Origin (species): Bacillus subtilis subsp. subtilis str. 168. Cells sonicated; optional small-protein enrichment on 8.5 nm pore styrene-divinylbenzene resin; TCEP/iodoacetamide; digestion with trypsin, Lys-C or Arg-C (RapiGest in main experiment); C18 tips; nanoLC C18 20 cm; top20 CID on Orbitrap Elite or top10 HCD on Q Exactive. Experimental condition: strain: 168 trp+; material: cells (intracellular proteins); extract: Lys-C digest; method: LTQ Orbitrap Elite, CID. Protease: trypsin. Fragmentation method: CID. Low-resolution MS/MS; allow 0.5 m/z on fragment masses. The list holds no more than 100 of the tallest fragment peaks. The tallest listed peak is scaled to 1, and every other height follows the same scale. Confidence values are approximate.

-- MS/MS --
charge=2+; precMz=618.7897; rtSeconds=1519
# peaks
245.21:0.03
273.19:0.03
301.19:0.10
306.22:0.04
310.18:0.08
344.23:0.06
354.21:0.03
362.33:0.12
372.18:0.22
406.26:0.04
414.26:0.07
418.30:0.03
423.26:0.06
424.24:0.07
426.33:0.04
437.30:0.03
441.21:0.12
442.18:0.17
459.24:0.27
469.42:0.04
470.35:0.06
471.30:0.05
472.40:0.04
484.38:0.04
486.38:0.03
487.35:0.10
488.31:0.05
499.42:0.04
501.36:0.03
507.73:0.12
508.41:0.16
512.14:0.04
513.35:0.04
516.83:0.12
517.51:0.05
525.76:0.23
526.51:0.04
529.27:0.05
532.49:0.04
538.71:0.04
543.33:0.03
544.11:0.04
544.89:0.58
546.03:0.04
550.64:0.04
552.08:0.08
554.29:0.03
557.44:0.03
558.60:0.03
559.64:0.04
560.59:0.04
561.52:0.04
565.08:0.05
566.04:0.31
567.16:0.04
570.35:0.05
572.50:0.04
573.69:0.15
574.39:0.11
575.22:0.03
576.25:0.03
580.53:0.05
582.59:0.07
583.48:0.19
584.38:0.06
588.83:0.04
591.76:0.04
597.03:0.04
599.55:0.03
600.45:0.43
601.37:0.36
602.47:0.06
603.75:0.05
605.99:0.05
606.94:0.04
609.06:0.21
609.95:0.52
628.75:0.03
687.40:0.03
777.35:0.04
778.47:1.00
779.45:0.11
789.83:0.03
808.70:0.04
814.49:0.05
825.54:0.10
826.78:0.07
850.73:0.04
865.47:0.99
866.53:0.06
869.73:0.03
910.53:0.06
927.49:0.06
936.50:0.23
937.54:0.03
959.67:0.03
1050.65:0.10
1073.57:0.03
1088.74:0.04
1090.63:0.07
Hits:
- DANASPEEIYK (high)
Mods: none; Chemical formula: C53H81N13O21; Neutral mass: 1235.565 Da; Order not fixed by the main ion series: D1-A2, P6-E8, Y10-K11
Labelled peaks:
a3	273.19
b3	301.19
y2	310.18
a4	344.23
b4-18	354.21
b4	372.18
y3-17	406.26
y3	423.26
b5-18	441.21
b5-17	442.18
b5	459.24
y9-18^2	516.83
y9^2	525.76
parent-18^2	609.95
y6	778.47
y6 iso1	779.45
y7	865.47
y7 iso1	866.53
b9-17	910.53
b9	927.49
y8	936.50
y8 iso1	937.54
y9	1050.65
b10-17	1073.57